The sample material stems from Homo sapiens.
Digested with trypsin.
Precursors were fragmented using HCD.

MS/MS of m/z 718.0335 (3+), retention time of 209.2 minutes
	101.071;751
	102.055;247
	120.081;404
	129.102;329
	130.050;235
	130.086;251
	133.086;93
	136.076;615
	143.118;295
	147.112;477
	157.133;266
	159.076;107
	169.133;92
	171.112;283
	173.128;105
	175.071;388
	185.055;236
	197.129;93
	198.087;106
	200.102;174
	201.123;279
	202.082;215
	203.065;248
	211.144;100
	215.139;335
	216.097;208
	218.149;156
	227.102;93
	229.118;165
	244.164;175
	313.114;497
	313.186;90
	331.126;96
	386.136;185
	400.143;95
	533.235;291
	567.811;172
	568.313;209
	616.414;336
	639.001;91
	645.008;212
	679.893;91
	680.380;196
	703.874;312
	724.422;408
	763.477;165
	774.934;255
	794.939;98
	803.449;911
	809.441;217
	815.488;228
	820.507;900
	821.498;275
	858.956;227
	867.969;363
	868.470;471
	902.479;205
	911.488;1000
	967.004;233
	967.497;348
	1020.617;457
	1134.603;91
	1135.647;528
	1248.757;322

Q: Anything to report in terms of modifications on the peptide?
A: No.

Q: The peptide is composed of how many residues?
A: It has 20 residues.

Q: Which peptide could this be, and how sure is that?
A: DSQSEGTAQLDSIGFSIIRK (almost certain, 99%)

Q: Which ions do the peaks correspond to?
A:
101.071	Q immonium
102.055	E immonium
120.081	F immonium
129.102	y1-H2O
130.086	y1-NH3
143.118	int(IG-CO)
147.112	y1
159.076	int(GT)
171.112	int(IG)
173.128	int(SI-CO)
175.071	a2
185.055	b2-H2O
198.087	int(SQ-H2O)
200.102	int(AQ)
201.123	int(SI)
203.065	b2
216.097	int(SQ)
229.118	int(LD)
313.114	b3-H2O
313.186	int(AQL)
331.126	b3
400.143	b4-H2O
616.414	y5
679.893	y12-H2O 2+
680.380	y12-NH3 2+
724.422	y13 2+
763.477	y6
774.934	y14 2+
794.939	y15-NH3 2+
803.449	y15 2+
820.507	y7
858.956	y16-H2O 2+
867.969	y16 2+
868.470	y16 2+ M+1
902.479	y17-H2O 2+
911.488	y17 2+
967.004	y18-NH3 2+
1020.617	y9
1135.647	y10

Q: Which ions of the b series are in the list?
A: b2 and b3.

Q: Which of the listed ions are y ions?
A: y1, y5, y6, y7, y9, y10, y13, y14, y15, y16 and y17.